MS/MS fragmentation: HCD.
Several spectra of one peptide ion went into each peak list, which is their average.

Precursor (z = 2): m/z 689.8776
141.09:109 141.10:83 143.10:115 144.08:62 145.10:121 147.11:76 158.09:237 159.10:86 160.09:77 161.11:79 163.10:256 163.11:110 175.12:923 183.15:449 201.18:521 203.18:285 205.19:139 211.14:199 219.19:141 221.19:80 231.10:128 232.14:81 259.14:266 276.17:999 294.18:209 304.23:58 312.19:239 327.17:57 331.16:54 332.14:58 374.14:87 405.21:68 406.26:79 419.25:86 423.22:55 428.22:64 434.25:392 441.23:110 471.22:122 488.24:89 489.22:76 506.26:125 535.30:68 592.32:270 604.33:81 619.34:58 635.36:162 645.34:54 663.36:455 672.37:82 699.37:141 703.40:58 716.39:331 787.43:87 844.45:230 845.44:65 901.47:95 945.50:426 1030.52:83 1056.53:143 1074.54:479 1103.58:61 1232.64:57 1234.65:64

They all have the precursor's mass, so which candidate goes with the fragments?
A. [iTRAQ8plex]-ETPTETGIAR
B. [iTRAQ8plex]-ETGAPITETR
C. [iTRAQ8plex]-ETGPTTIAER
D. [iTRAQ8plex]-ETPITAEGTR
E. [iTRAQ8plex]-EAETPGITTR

Candidate B: [iTRAQ8plex]-ETGAPITETR.

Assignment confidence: very strong, 99%
Matched peaks: 158.09: y1-17 | 175.12: y1 | 183.15: internal PI-28 | 211.14: internal PI | 231.10: internal TE | 259.14: y2-17 | 276.17: y2 | 294.18: internal PIT-18 | 312.19: internal PIT | 327.17: internal TGAP | 332.14: internal TET | 405.21: y3 | 406.26: a1 | 434.25: b1 | 441.23: internal PITE | 488.24: y4-18 | 489.22: y4-17 | 506.26: y4 | 535.30: b2 | 592.32: b3 | 619.34: y5 | 635.36: a4 | 645.34: b4-18 | 663.36: b4 | 699.37: y6-17 | 716.39: y6 | 787.43: y7 | 844.45: y8 | 845.44: y8 isotope | 945.50: y9 | 1103.58: b8